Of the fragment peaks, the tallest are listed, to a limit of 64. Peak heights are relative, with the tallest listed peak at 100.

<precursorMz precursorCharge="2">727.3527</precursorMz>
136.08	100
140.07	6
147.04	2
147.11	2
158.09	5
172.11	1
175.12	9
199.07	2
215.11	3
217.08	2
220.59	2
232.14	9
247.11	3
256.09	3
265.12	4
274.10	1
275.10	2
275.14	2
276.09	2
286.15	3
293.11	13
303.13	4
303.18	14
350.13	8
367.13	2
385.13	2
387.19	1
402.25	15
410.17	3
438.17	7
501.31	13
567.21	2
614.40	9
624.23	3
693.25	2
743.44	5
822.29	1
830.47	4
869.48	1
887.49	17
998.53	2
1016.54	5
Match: (-17.03)-QYYEGSEIVVAGR
Confidence: very strong
Competing matches: none in contention
Theoretical neutral mass: 1452.6885 Da
Matched intensity: 92%
Bond coverage: 11 of 12
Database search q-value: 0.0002
Protein: Inter-alpha-trypsin inhibitor heavy chain H1 (ITIH1, A0A9L0S1S1)
Taxon: Equus caballus
Residues whose order the peaks leave open: Q1-Y2
Peaks accounted for: 136.08: imm(Y), 158.09: y1-17, 175.12: y1, 199.07: internal-SE-18, 215.11: y2-17, 217.08: internal-SE, 232.14: y2, 247.11: a2, 256.09: internal-EGS-18, 265.12: internal-YE-28, 274.10: internal-EGS, 275.10: b2, 286.15: y3-17, 293.11: internal-YE, 303.18: y3, 350.13: internal-YEG, 387.19: internal-GSEI, 402.25: y4, 410.17: a3, 438.17: b3, 501.31: y5, 567.21: b4, 614.40: y6, 624.23: b5, 693.25: b6-18, 743.44: y7, 822.29: b7-18, 830.47: y8, 869.48: y9-18, 887.49: y9, 998.53: y10-18, 1016.54: y10

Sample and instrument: The sample comes from Equus caballus. Sample details: material: synovial fluid; health: osteochondrosis; extract: ProteoMiner low-abundance protein enrichment, on-bead tryptic digest. Protease: trypsin. Analysis was carried out on Q Exactive.